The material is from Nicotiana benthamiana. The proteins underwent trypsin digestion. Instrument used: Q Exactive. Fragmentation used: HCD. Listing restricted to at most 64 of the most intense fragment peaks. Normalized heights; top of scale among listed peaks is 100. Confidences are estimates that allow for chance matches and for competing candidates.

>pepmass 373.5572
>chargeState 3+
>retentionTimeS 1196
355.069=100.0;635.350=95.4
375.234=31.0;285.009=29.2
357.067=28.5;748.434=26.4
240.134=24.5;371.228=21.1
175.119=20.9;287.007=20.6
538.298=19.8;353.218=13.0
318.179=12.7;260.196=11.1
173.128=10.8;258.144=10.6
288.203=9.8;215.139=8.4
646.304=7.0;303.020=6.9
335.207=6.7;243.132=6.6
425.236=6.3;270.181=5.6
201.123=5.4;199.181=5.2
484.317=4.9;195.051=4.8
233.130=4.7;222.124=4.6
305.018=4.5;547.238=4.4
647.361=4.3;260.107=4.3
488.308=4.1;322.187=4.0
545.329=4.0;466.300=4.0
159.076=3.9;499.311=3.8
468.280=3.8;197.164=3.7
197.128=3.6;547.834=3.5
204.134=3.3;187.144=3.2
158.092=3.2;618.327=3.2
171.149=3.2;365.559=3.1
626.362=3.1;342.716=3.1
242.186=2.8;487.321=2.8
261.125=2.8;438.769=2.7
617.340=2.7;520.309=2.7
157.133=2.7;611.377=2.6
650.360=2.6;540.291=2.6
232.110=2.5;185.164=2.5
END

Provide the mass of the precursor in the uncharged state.
1117.650 Da; that is (m/z − 1.00728) times 3.

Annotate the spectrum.
175.119,y(1)
288.203,y(2)
375.234,y(3)
538.298,y(4)
635.350,y(5)
318.179,y(5)^2
748.434,y(6)
438.769,y(7)^2
243.132,b(2)
371.228,b(3)
484.317,b(4)
158.092,y(1)-17
617.340,y(5)-18
618.327,y(5)-17
353.218,b(3)-18
466.300,b(4)-18
215.139,a(2)
173.128,int(SI-28)
201.123,int(SI)
233.130,int(PY-28)
240.134,int(EK-18)
242.186,int(KL)
258.144,int(EK)
261.125,int(PY)
468.280,int(EKLP)

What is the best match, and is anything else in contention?
IEKLPYSIR
Posterior probability: 99%

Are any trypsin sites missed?
No cut occurred after K3, so the count is 1.

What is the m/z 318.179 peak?
Identity of m/z 318.179: y(5)^2 - the last 5 residues (PYSIR), charge 2+.

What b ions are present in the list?
b2, b3 and b4.

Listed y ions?
y1, y2, y3, y4, y5, y6 and y7.